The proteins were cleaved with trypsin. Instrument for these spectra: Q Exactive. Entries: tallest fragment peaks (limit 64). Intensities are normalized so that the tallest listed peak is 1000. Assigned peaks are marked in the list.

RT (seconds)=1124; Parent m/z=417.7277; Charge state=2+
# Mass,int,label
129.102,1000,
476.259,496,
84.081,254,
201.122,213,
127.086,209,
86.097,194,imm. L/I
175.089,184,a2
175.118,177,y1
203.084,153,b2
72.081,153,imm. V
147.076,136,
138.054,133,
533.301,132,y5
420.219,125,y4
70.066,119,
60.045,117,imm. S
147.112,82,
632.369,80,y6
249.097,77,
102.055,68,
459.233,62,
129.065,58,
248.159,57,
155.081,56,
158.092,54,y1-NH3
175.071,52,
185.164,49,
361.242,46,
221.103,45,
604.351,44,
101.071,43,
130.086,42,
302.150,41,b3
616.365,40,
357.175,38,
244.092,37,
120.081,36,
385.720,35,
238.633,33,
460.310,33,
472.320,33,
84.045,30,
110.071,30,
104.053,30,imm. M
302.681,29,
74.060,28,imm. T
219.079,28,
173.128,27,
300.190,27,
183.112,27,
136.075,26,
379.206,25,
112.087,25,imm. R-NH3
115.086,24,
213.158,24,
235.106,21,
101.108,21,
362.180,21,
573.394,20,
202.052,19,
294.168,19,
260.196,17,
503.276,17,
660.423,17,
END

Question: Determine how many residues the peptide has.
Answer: It contains 8 residues.

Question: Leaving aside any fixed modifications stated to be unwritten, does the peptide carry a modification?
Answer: The answer is no.

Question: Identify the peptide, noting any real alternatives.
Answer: AMVLGSTR (very strong)
Probably mixed in: SSSLVLTK [z=2] - y1 (147.112), b2 (175.071), y2 (248.159), y3 (361.242), y4 (460.310), y5 (573.394), y6 (660.423)